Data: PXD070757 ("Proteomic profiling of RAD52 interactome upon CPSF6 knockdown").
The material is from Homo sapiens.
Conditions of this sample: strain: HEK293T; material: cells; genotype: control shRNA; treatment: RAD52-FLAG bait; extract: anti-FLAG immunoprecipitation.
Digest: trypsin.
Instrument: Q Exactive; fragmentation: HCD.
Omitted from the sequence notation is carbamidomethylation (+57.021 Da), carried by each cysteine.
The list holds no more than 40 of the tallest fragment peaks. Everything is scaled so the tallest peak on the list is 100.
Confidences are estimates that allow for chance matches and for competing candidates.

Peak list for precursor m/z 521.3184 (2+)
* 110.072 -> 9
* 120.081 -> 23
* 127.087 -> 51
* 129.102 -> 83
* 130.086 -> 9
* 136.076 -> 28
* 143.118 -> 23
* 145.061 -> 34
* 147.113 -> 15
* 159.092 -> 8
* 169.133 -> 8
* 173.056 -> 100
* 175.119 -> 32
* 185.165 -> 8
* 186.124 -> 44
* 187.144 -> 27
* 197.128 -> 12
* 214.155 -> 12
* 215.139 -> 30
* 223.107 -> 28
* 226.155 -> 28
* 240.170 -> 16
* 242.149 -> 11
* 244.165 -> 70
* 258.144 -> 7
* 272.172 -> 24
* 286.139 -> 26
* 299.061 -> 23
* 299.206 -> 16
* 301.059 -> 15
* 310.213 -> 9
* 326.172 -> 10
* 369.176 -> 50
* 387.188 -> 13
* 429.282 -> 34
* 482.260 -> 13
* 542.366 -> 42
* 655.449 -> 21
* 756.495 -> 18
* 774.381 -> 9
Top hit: [Carbamyl]-ELTLLGKPK
Confidence in the match: very likely
Modified residues: carbamylation on the N-terminus | Calculated monoisotopic mass: 1040.6230 Da | Error: -0.7 ppm | Explained intensity: 67% | Bond coverage: 7 of 8 | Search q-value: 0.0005 | Taxon: Homo sapiens | Residues the ladder does not order: G6-K7
Assigned peaks:
| m/z | ion |
|---|---|
| 147.113 | y1 |
| 244.165 | y2 |
| 429.282 | y4 |
| 542.366 | y5 |
| 655.449 | y6 |
| 756.495 | y7 |
| 173.056 | b1 |
| 286.139 | b2 |
| 387.188 | b3 |
| 129.102 | y1-H2O |
| 130.086 | y1-NH3 |
| 226.155 | y2-H2O |
| 369.176 | b3-H2O |
| 482.260 | b4-H2O |
| 145.061 | a1 |
| 258.144 | a2 |
| 186.124 | int GK |
| 187.144 | int LT-CO |
| 197.128 | int LT-H2O |
| 215.139 | int LT |
| 299.206 | int LGK |